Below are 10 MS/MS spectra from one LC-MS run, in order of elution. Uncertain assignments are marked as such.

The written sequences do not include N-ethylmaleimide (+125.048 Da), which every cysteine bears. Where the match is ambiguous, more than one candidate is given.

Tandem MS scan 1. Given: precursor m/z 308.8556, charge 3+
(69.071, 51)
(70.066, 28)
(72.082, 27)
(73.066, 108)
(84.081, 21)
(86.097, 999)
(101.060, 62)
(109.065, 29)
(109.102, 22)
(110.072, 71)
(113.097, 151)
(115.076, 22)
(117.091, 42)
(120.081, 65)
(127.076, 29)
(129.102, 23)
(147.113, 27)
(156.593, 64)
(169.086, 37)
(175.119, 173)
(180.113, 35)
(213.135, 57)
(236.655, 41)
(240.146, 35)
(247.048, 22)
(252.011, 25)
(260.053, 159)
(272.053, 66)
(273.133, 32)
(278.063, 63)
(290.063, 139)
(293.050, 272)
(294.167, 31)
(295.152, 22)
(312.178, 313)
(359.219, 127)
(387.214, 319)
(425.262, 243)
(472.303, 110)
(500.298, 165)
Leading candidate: [Delta:H(2)C(2)]-RGFILHR
Certainty: 0.85
Next best: none
Mass error: -0.4 ppm; Intensity explained: 65%; Organism: Drosophila melanogaster; Order not fixed by the main ion series: R1-G2
Fragment ions: y(1) (175.119) | y(2) (312.178) | y(2)²⁺ (156.593) | y(3) (425.262) | y(3)²⁺ (213.135) | b(2) (240.146) | b(3) (387.214) | b(4) (500.298) | y(2)-H2O (294.167) | y(2)-NH3 (295.152) | a(3) (359.219) | a(4) (472.303) | imm(L/I) (86.097) | imm(H) (110.072) | imm(F) (120.081)

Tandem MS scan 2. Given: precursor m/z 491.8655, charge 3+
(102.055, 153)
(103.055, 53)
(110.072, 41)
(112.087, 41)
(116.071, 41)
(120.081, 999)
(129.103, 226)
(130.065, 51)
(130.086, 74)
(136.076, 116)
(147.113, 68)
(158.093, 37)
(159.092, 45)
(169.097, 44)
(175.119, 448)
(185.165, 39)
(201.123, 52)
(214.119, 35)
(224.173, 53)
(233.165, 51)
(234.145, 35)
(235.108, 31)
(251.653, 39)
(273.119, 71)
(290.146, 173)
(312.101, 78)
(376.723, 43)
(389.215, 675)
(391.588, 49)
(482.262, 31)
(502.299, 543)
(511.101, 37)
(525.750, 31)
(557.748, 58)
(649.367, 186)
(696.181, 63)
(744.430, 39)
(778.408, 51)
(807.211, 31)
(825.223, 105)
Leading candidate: VNDEANEFLVDR and an iron(III) ion in place of three protons (+52.911 Da), position not fixed by the fragments
Certainty: 0.90
Next best: none
Fragment ions: y(1) (175.119) | y(2) (290.146) | y(3) (389.215) | y(4) (502.299) | y(4)²⁺ (251.653) | y(5) (649.367) | y(6) (778.408) | b(2) (214.119) | b(4) (511.101) | b(6) (696.181) | b(7) (825.223) | y(1)-NH3 (158.093) | y(2)-NH3 (273.119) | b(7)-H2O (807.211) | imm(E) (102.055) | imm(R-NH3) (112.087) | imm(F) (120.081)

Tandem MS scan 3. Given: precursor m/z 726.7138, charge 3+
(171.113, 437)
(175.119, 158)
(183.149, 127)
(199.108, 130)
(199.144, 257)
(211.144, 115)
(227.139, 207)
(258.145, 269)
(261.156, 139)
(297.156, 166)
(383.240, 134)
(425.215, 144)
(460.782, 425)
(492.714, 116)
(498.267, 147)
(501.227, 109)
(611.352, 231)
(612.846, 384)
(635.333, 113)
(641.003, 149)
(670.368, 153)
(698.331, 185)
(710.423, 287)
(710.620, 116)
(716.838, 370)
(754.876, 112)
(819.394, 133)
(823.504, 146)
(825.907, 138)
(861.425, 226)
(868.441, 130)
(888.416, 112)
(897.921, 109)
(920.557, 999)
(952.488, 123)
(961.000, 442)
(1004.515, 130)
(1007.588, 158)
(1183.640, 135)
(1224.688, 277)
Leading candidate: GLSPAQQW[Trp->Kynurenin]ANNSPLVLDHVK
Certainty: 0.35
Next best: none
Fragment ions: y(3) (383.240) | y(4) (498.267) | y(5) (611.352) | y(6) (710.423) | y(7) (823.504) | y(8) (920.557) | y(8)²⁺ (460.782) | y(9) (1007.588) | y(17)²⁺ (961.000) | y(17)³⁺ (641.003) | y(18)²⁺ (1004.515) | b(2) (171.113) | b(3) (258.145) | y(15)-NH3²⁺ (868.441) | y(17)-NH3²⁺ (952.488) | PL-CO internal (183.149) | PL internal (211.144) | PAQ internal (297.156) | PAQQ internal (425.215)

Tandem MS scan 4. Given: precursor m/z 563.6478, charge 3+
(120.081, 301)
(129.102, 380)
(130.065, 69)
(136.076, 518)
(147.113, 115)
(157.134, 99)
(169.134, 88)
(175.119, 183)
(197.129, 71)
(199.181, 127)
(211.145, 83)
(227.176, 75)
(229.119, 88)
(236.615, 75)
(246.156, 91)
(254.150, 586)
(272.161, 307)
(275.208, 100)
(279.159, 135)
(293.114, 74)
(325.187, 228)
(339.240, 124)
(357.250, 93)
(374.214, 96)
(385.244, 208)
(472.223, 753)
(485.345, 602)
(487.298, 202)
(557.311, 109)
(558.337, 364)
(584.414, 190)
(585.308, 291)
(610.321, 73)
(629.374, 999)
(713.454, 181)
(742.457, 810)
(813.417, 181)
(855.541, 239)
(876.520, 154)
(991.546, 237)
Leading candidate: [Delta:H(2)C(2)]-LGQM[Oxidation]ILDYEVPLKK
Certainty: 0.90
Next best: none
Mass error: -0.2 ppm; Intensity explained: 45%; Organism: Drosophila melanogaster; Order not fixed by the main ion series: L1-G2, P11-L12
Fragment ions: y(1) (147.113) | y(2) (275.208) | y(4) (485.345) | y(5) (584.414) | y(6) (713.454) | y(7) (876.520) | y(8) (991.546) | b(2) (197.129) | b(3) (325.187) | b(4) (472.223) | b(5) (585.308) | b(7) (813.417) | y(1)-H2O (129.102) | a(2) (169.134) | a(5) (557.311) | PLK internal (339.240) | imm(Y) (136.076)

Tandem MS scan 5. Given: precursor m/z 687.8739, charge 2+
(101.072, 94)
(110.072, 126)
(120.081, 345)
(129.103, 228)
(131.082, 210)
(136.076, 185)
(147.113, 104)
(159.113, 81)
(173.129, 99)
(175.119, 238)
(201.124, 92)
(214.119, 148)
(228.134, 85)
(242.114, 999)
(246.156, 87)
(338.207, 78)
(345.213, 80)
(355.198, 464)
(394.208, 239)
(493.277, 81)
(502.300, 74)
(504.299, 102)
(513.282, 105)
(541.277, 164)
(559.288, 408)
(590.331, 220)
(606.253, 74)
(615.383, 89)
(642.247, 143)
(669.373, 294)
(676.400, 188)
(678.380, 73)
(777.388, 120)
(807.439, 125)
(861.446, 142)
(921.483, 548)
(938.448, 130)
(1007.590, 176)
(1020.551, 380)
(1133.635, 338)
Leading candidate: [Delta:H(2)C(2)]-SQLVNMSTVLTR
Certainty: 0.80
Next best: none
Fragment ions: y(1) (175.119) | y(6) (676.400) | y(7) (807.439) | y(8) (921.483) | y(9) (1020.551) | y(10) (1133.635) | b(2) (242.114) | b(3) (355.198) | a(2) (214.119) | TV-CO internal (173.129) | TV internal (201.124) | imm(Q) (101.072)

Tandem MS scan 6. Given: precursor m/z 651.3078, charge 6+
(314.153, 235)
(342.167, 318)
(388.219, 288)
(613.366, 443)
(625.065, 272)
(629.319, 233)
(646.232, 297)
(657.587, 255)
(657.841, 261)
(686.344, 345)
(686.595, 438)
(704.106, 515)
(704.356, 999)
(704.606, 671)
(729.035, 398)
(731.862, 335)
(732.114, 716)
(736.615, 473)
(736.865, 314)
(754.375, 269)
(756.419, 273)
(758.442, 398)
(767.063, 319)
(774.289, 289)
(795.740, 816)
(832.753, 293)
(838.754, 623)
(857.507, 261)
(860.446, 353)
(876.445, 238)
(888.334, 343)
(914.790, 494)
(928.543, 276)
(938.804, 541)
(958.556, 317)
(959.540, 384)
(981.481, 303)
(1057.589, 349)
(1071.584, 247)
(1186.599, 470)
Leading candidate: AGDESGEQNAEADIESLFEKLHSDKNESGEAPKPGSK at M+2
Certainty: 0.85
Next best: none
Intensity explained: 29%; Organism: Drosophila melanogaster; Order not fixed by the main ion series: A1-E7, E11-A12, S16-L17, F18-A31, P32-K33, P34-K37
Fragment ions: y(4) (388.219) | y(6) (613.366) | y(20)³⁺ (729.035) | y(22)³⁺ (795.740) | y(23)³⁺ (838.754) | y(24)³⁺ (876.445) | y(25)³⁺ (914.790) | y(27)³⁺ (981.481) | b(7) (646.232) | b(8) (774.289) | b(9) (888.334)

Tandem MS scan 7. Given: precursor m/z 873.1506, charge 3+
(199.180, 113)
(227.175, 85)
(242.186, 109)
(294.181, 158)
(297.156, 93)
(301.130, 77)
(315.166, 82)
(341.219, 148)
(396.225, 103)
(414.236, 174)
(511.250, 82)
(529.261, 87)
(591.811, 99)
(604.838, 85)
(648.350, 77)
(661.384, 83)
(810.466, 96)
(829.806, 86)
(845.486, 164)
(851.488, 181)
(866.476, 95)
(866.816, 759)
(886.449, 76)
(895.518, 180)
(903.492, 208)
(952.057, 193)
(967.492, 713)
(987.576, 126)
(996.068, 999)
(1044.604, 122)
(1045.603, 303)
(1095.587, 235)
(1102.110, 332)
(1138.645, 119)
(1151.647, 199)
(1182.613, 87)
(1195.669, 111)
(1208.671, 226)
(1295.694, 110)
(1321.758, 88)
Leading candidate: EGKVDNALVAGAGLILKPTM[Oxidation]SLQFK at M+1
Certainty: 0.98
Next best: none
Intensity explained: 74%; Order not fixed by the main ion series: G2-K3, V9-A10, G11-G13, P18-Q23, F24-K25
Fragment ions: y(2) (294.181) | y(8) (967.492) | y(9) (1095.587) | y(10) (1208.671) | y(10)²⁺ (604.838) | y(11) (1321.758) | y(11)²⁺ (661.384) | y(15)²⁺ (810.466) | y(17)²⁺ (895.518) | y(18)²⁺ (952.057) | y(19)²⁺ (987.576) | y(20)²⁺ (1044.604) | y(21)²⁺ (1102.110) | y(22)²⁺ (1151.647) | y(24)³⁺ (829.806) | b(3) (315.166) | b(4) (414.236) | b(5) (529.261) | b(13) (1182.613) | b(13)²⁺ (591.811) | b(14) (1295.694) | b(14)²⁺ (648.350) | y(8)-CH4SO (903.492) | b(3)-H2O (297.156) | b(4)-H2O (396.225) | b(5)-H2O (511.250) | precursor-CH4SO³⁺ (851.488) | precursor-H2O³⁺ (866.816) | LI-CO internal (199.180) | LI internal (227.175) | LK internal (242.186) | LVAG internal (341.219)

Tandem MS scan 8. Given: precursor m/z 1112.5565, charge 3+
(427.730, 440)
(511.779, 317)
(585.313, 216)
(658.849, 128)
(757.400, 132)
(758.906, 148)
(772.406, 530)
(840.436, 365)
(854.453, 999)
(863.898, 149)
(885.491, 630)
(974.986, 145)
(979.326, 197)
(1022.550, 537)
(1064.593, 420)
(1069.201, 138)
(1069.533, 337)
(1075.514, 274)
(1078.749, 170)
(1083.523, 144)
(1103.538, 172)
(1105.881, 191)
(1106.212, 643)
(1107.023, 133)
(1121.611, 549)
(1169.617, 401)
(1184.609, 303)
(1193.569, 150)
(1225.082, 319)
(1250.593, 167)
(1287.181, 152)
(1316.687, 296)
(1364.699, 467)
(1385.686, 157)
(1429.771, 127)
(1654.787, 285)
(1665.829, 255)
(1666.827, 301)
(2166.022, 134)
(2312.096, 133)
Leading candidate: AGPGSFLVRPSDNSPGDYSLFFHINNQIQR at M+2
Certainty: 0.90
Next best: none
Intensity explained: 54%; Organism: Drosophila melanogaster; Order not fixed by the main ion series: A1-G2, P3-R9, P10-D12, N13-S14, P15-D17, N25-R30
Fragment ions: y(6) (772.406) | y(8) (1022.550) | y(8)²⁺ (511.779) | y(9) (1169.617) | y(9)²⁺ (585.313) | y(10) (1316.687) | y(10)²⁺ (658.849) | y(11) (1429.771) | y(12)²⁺ (758.906) | y(13)²⁺ (840.436) | y(16)²⁺ (974.986) | y(28)³⁺ (1069.201) | b(9) (885.491) | b(12) (1184.609) | b(14) (1385.686) | b(17) (1654.787) | b(22) (2312.096) | b(23)²⁺ (1225.082) | precursor-H2O³⁺ (1105.881) | precursor-NH3³⁺ (1106.212) | y(28)³⁺ 13C (1069.533)

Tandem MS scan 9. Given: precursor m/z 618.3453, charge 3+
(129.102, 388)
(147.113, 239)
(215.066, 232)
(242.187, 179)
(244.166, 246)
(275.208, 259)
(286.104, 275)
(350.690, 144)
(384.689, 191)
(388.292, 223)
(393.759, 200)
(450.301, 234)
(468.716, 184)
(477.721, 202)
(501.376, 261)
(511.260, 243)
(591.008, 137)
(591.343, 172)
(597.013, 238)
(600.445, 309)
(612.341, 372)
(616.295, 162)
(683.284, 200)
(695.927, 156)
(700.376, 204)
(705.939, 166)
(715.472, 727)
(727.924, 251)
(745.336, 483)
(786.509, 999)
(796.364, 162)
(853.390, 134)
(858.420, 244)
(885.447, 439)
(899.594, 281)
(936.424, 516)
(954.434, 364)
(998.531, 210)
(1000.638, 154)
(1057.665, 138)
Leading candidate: [Acetyl]-DGALHM[Oxidation]IGTLADVLLKK
Certainty: 0.85
Next best: none
Mass error: +0.7 ppm; Intensity explained: 72%; Organism: Drosophila melanogaster; Order not fixed by the main ion series: D1-G2, H5-M6
Fragment ions: y(1) (147.113) | y(2) (275.208) | y(3) (388.292) | y(4) (501.376) | y(5) (600.445) | y(6) (715.472) | y(7) (786.509) | y(7)²⁺ (393.759) | y(8) (899.594) | y(8)²⁺ (450.301) | y(9) (1000.638) | y(10) (1057.665) | y(13)²⁺ (727.924) | b(2) (215.066) | b(3) (286.104) | b(6) (683.284) | b(7) (796.364) | b(8) (853.390) | b(9) (954.434) | b(9)²⁺ (477.721) | y(1)-H2O (129.102) | y(13)-CH4SO²⁺ (695.927) | b(9)-H2O (936.424) | b(9)-H2O²⁺ (468.716) | precursor-CH4SO³⁺ (597.013) | precursor-H2O³⁺ (612.341) | LK internal (242.187)

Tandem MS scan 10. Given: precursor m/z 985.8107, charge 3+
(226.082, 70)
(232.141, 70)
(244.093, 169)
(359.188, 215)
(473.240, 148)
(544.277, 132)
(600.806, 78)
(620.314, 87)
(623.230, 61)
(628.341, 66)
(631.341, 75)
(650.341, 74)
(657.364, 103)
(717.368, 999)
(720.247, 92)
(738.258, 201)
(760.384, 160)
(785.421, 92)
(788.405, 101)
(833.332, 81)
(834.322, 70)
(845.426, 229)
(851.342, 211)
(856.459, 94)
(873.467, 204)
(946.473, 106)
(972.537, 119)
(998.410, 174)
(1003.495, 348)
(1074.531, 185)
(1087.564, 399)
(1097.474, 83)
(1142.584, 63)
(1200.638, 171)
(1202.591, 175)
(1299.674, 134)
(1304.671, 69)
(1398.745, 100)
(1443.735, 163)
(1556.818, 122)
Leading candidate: [Acetyl]-SNYDTDLFVPLFDAIQAGTGAPPYQGR
Certainty: 0.85
Next best: none
Mass error: +0.5 ppm; Intensity explained: 65%; Order not fixed by the main ion series: S1-N2, Y3-T5, P10-I15, P23-Q25, G26-R27
Fragment ions: y(2) (232.141) | y(5) (620.314) | y(6) (717.368) | y(6)²⁺ (359.188) | y(7) (788.405) | y(8) (845.426) | y(9) (946.473) | y(10) (1003.495) | y(11) (1074.531) | y(12) (1202.591) | b(2) (244.093) | b(5) (623.230) | b(6) (738.258) | b(7) (851.342) | b(8) (998.410) | b(9) (1097.474) | b(2)-H2O (226.082) | b(6)-H2O (720.247) | b(7)-H2O (833.332) | b(7)-NH3 (834.322) | PLFD internal (473.240) | PLFDA internal (544.277) | PLFDAI internal (657.364)

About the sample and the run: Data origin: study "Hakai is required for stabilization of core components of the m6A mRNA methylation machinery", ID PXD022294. Biological source: Drosophila melanogaster. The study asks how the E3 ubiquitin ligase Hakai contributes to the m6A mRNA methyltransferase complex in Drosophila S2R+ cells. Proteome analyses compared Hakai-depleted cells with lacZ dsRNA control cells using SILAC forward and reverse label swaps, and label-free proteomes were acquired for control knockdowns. Experimental condition: strain: S2R+; material: cells; genotype: control knockdown (lacZ dsRNA). The protease used was trypsin. Instrument: Q Exactive Plus; fragmentation: HCD.